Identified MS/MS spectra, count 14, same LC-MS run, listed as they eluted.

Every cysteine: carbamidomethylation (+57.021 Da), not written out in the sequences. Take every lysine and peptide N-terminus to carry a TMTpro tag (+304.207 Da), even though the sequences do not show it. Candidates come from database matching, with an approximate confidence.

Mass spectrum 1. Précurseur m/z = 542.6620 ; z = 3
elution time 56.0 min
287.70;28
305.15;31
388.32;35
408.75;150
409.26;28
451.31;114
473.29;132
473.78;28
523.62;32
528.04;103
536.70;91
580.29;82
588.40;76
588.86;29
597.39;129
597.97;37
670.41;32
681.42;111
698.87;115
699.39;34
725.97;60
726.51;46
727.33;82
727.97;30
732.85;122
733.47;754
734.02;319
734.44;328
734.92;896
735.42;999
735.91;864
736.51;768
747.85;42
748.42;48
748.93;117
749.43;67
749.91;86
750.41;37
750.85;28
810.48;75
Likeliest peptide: IRIEETEK
Certainty: 0.90
Runners-up: none close
PTMs: only the fixed ones | Chemical formula: C59[13C]14H126N14[15N]4O22 | Monoisotopic mass: 1624.9645 Da | Mass error: -0.2 ppm | Bonds covered: 5 of 7 | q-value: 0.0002
What each peak is: b4^2 = 408.75, b5^2 = 473.29, y1 = 451.31, y3 = 681.42, precursor-H2O^3 = 536.70, y2 = 580.29, b7^2 = 588.40, y4 = 810.48, b3-NH3 = 670.41, b2^2 = 287.70

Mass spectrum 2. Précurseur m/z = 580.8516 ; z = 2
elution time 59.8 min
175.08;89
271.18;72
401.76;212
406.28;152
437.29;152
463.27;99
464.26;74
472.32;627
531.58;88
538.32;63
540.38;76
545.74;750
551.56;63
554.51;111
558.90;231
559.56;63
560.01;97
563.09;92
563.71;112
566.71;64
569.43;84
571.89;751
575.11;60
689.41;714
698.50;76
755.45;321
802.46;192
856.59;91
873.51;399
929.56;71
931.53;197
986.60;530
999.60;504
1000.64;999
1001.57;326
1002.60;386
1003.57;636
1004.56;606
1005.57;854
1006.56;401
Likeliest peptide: TGPELALR
Certainty: 0.99
Runners-up: none close
PTMs: only the fixed ones | Chemical formula: C45[13C]7H90N12[15N]2O15 | Monoisotopic mass: 1159.6886 Da | Mass error: +0.1 ppm | Bonds covered: 6 of 7 | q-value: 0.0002
What each peak is: precursor-H2O^2 = 571.89, b4 = 689.41, y4 = 472.32, b7 = 986.60, b6 = 873.51, y7 = 755.45, b5 = 802.46, b1 = 406.28, b2 = 463.27, y1 = 175.08, y6 = 698.50, y2-NH3 = 271.18

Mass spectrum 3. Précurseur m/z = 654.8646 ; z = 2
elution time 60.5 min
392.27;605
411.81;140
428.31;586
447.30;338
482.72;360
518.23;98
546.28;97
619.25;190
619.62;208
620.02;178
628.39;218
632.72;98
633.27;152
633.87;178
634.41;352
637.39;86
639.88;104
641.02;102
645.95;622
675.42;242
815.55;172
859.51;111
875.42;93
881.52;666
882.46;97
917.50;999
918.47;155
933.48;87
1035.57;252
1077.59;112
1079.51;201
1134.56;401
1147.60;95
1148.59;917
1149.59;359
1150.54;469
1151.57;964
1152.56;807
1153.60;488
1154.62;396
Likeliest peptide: SPGEFAAAVR
Certainty: 0.99
Runners-up: none close
PTMs: only the fixed ones | Chemical formula: C52[13C]7H94N14[15N]2O17 | Monoisotopic mass: 1307.7158 Da | Mass error: -0.9 ppm | Bonds covered: 5 of 9 | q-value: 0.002
What each peak is: y9 = 917.50, precursor-H2O^2 = 645.95, b1 = 392.27, b9 = 1134.56, y6 = 634.41, b8 = 1035.57, b4 = 675.42, y9 iso1 = 918.47, a3 = 518.23, b3 = 546.28, b6-H2O = 875.42

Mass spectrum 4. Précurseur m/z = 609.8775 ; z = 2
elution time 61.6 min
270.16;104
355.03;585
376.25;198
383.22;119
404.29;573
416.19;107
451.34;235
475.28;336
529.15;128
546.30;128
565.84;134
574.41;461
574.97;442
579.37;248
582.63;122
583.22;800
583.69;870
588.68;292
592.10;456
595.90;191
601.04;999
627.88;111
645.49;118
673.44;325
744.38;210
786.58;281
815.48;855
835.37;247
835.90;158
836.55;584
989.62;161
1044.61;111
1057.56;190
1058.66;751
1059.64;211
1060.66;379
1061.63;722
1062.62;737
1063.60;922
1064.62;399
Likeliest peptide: VAVVIGSNR
Certainty: 0.99
Runners-up: none close
PTMs: only the fixed ones | Chemical formula: C47[13C]7H96N14[15N]2O15 | Monoisotopic mass: 1217.7417 Da | Mass error: -1.0 ppm | Bonds covered: 6 of 8 | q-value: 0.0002
What each peak is: precursor-H2O^2 = 601.04, y8 = 815.48, b1 = 404.29, b3 = 574.41, b2 = 475.28, b4 = 673.44, b5 = 786.58, y7 = 744.38, y3 or a1 = 376.25, y5 = 546.30, y6 or a4 = 645.49, b8 = 1044.61, y4-NH3 = 416.19

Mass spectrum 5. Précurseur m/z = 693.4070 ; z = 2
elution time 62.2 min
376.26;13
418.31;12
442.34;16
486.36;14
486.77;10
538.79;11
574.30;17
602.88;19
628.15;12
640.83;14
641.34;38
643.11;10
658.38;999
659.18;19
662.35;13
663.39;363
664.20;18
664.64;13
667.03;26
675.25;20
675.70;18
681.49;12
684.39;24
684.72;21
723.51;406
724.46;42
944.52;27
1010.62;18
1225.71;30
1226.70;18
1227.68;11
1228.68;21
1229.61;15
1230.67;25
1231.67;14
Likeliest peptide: ATADPALPIGR
Certainty: 0.90
Runners-up: none close
PTMs: only the fixed ones | Chemical formula: C55[13C]7H105N15[15N]2O18 | Monoisotopic mass: 1384.7999 Da | Mass error: -0.3 ppm | Bonds covered: 2 of 10 | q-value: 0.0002
What each peak is: y7 = 723.51, b4 = 663.39, y7 iso1 = 724.46, b7 = 944.52, precursor-H2O^2 = 684.39, b4 iso1 = 664.20, y4 = 442.34

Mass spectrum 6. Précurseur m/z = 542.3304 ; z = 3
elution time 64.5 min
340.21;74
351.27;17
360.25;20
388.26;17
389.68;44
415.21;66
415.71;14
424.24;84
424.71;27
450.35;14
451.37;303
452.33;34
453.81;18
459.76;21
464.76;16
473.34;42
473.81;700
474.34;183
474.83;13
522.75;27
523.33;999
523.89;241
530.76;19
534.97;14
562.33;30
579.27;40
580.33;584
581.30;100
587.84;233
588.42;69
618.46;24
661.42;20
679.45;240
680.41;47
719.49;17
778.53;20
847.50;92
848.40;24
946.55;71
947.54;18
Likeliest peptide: ELATQVVEK
Certainty: 0.99
Runners-up: none close
PTMs: only the fixed ones | Chemical formula: C60[13C]14H127N13[15N]4O22 | Monoisotopic mass: 1623.9693 Da | Mass error: +0.1 ppm | Bonds covered: 6 of 8 | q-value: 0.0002
What each peak is: b7^2 = 523.33, b6^2 = 473.81, y2 = 580.33, y1 = 451.37, y3 = 679.45, y2 iso1 = 581.30, b5 = 847.50, b5^2 = 424.24, y3^2 = 340.21, b6 = 946.55, b5-H2O^2 = 415.21, y3 iso1 = 680.41, y4^2 = 389.68, y1 iso1 = 452.33, y2-H2O = 562.33, b3 = 618.46, b5 iso1 = 848.40, b4^2 = 360.25, y3-H2O = 661.42, y4 = 778.53, b6 iso1 = 947.54

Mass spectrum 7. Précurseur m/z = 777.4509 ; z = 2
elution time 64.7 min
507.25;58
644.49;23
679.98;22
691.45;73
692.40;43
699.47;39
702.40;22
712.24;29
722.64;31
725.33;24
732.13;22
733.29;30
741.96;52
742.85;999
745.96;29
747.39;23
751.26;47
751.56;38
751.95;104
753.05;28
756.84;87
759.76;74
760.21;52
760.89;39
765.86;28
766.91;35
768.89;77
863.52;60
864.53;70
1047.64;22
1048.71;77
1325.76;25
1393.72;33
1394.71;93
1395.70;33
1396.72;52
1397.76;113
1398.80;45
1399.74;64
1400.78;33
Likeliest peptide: SDAIPHEVLLR
Certainty: 0.90
Runners-up: none close
PTMs: only the fixed ones | Chemical formula: C63[13C]7H117N17[15N]2O20 | Monoisotopic mass: 1552.8898 Da | Mass error: -1.6 ppm | Bonds covered: 2 of 10 | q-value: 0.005
What each peak is: b4 = 691.45, y7 = 863.52, b2 = 507.25, b4 iso1 = 692.40, y9 = 1047.64

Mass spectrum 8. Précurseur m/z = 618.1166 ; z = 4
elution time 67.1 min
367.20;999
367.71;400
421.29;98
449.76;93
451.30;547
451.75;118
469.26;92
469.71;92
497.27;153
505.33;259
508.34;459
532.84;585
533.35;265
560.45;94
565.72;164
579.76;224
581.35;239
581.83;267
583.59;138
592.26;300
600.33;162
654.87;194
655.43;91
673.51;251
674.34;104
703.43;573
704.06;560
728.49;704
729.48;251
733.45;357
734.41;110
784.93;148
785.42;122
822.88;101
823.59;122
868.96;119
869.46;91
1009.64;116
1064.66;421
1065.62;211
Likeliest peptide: LAAPAPPAAPPAPAAPAPGAGK
Certainty: 0.90
Runners-up: none close
PTMs: only the fixed ones | Chemical formula: C102[13C]14H187N25[15N]4O29 | Monoisotopic mass: 2468.4401 Da | Mass error: -1.1 ppm | Bonds covered: 9 of 21 | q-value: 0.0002
What each peak is: y5^2 = 367.20, b5 = 728.49, b9^2 = 532.84, y13^2 = 703.43, y1 = 451.30, y2 = 508.34, b9 = 1064.66, y5 = 733.45, b5 iso1 = 729.48, b9 iso1 = 1065.62, y12^2 = 654.87, b15^2 = 784.93, b17^2 = 868.96, y5 iso1 = 734.41, y16^2 = 822.88, b3 = 560.45

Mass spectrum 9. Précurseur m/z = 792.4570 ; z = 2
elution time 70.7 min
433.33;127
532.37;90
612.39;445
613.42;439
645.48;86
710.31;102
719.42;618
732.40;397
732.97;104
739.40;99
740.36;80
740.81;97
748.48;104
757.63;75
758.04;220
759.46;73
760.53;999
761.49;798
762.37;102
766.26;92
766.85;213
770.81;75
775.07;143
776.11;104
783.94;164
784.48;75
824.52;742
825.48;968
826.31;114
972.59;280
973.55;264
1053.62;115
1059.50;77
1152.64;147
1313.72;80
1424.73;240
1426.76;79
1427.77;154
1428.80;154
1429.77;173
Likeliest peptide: QVIDPDGVLAPR
Certainty: 0.90
Runners-up: none close
PTMs: only the fixed ones | Chemical formula: C64[13C]7H119N17[15N]2O21 | Monoisotopic mass: 1582.9003 Da | Mass error: -0.6 ppm | Bonds covered: 5 of 11 | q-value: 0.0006
What each peak is: b4 = 760.53, y8 = 824.52, y6 = 612.39, b6 = 972.59, b1 = 433.33, b2 = 532.37, b3 = 645.48

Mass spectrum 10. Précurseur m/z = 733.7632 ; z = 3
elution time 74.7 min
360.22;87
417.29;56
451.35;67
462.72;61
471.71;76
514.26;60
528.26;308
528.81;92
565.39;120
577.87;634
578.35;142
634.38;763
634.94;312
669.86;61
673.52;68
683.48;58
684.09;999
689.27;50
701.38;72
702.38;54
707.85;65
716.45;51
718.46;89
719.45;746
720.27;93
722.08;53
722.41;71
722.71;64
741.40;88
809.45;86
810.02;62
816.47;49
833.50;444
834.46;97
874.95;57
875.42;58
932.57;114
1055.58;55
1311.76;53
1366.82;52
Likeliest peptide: HGDAISGLVLVNPGNK
Certainty: 0.99
Runners-up: none close
PTMs: only the fixed ones | Chemical formula: C85[13C]14H165N23[15N]4O28 | Monoisotopic mass: 2198.2668 Da | Mass error: +0.4 ppm | Bonds covered: 8 of 15 | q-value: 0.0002
What each peak is: b11^2 = 684.09, b10^2 = 634.38, y4 = 719.45, b9^2 = 577.87, y5 = 833.50, b8^2 = 528.26, y2 = 565.39, y6 = 932.57, y5 iso1 = 834.46, y4 iso1 = 720.27, b12^2 = 741.40, y4^2 = 360.22, b14-NH3^2 or b14-H2O^2 = 809.45, b7^2 = 471.71, y1 = 451.35, b15^2 = 874.95, y5^2 = 417.29, b8 = 1055.58, b11 = 1366.82, y5-NH3 = 816.47

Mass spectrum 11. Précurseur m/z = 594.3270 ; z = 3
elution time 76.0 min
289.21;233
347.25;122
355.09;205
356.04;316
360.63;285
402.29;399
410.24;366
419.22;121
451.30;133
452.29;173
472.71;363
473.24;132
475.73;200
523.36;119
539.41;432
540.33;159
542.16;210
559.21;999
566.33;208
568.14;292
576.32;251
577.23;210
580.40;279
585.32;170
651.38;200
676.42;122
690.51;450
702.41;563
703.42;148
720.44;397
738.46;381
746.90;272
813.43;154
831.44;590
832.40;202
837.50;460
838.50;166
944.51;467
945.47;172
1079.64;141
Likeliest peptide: FQASVLEYHLGGR
Certainty: 0.99
Runners-up: none close
PTMs: only the fixed ones | Chemical formula: C75[13C]7H126N20[15N]2O22 | Monoisotopic mass: 1779.9593 Da | Mass error: -0.0 ppm | Bonds covered: 10 of 12 | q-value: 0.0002
What each peak is: y7 = 831.44, y6 = 702.41, y8 = 944.51, b5 = 837.50, b9^2 = 690.51, y5 = 539.41, y4 = 402.29, b4-H2O = 720.44, b4 = 738.46, y8^2 = 472.71, b2 = 580.40, b10^2 = 746.90, y3 = 289.21, y7 iso1 = 832.40, b3 = 651.38, b6^2 = 475.73, b1 = 452.29, y8 iso1 = 945.47, b5 iso1 = 838.50, y7-H2O = 813.43, y6 iso1 = 703.42, b7 = 1079.64

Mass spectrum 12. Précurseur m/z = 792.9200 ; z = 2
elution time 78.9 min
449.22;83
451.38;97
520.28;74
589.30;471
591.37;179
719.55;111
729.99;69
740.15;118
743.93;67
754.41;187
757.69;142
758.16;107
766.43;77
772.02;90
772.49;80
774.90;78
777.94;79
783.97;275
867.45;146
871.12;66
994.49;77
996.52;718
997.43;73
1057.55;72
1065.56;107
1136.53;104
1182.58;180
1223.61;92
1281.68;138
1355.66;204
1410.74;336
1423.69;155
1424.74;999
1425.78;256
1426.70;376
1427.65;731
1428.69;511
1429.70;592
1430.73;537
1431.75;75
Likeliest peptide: GSAAYLEWVER
Certainty: 0.99
Runners-up: none close
PTMs: only the fixed ones | Chemical formula: C66[13C]7H110N16[15N]2O21 | Monoisotopic mass: 1583.8268 Da | Mass error: -0.9 ppm | Bonds covered: 10 of 10 | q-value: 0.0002
What each peak is: b7 = 996.52, y4 = 589.30, b10 = 1410.74, precursor-H2O^2 = 783.97, b5 = 754.41, b8 = 1182.58, b4 = 591.37, b6 = 867.45, b9 = 1281.68, y8 = 1065.56, y9 = 1136.53, y10 = 1223.61, b2 = 449.22, y7 = 994.49, b3 = 520.28, b7 iso1 = 997.43

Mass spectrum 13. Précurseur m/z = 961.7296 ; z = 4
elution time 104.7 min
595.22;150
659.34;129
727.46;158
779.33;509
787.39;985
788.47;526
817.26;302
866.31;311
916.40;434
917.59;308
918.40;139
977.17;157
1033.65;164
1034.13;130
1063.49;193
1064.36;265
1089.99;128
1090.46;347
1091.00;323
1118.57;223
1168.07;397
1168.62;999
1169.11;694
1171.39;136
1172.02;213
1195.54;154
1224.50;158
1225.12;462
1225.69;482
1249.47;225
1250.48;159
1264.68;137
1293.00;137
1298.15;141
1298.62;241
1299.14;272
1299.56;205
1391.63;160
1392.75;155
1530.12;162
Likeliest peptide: VADLDAEGGGAGPADTVHGALGVLFGEFEPDEIASR
Certainty: 0.90
Runners-up: none close
PTMs: only the fixed ones | Chemical formula: C162[13C]7H260N42[15N]2O58 | Monoisotopic mass: 3842.8924 Da | Mass error: -0.8 ppm | Bonds covered: 11 of 35 | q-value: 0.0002
What each peak is: y7 = 787.39, y7 iso1 = 788.47, b24^2 = 1225.12, y8 = 916.40, b23^2 = 1168.07, b21^2 = 1090.46, y8 iso1 = 917.59, b25^2 = 1298.62, y11 = 1249.47, b22^2 = 1118.57, y9 = 1063.49, b20^2 = 1033.65, b27^2 = 1391.63, y11 iso1 = 1250.48, y25^2 = 1293.00, b12^2 = 659.34

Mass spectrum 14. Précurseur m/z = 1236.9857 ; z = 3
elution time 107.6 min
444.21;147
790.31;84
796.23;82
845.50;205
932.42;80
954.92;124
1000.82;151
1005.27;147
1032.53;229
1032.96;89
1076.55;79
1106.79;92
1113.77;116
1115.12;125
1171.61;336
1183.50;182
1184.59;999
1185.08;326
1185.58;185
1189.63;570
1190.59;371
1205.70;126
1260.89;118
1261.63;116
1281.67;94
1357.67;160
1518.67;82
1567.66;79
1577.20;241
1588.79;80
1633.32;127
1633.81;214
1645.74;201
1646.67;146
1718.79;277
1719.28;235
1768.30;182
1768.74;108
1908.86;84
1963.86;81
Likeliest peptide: ADADLAAGTVPAPAALVVGVGACEDADAAEVLGLVR
Certainty: 0.90
Runners-up: none close
PTMs: only the fixed ones | Chemical formula: C154[13C]7H267N41[15N]2O54S | Monoisotopic mass: 3707.9365 Da | Mass error: -0.3 ppm | Bonds covered: 12 of 35 | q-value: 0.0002
What each peak is: b10 = 1189.63, b10 iso1 = 1190.59, b10-H2O = 1171.61, b34^2 = 1718.79, b31^2 = 1577.20, b20^2 = 1032.53, b32^2 = 1633.81, y16 = 1645.74, b35^2 = 1768.30, y13 or b12 = 1357.67, y20^2 = 1000.82, y4 = 444.21, y16 iso1 = 1646.67, b18^2 = 954.92, y26^2 = 1260.89, y11 = 1113.77, b5 = 790.31, b30-H2O^2 or b30-NH3^2 = 1518.67, b7 = 932.42, y15 = 1588.79, b31-H2O^2 = 1567.66

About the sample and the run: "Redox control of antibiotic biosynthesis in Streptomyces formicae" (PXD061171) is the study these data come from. Source organism: Streptomyces formicae. The sample: material: whole-cell biomass; medium: SFM agar; time: 5 days growth. Protease used: trypsin. Which instrument and fragmentation? Orbitrap Eclipse and CID. Fragments were measured at unit resolution, so match them within 0.5 m/z.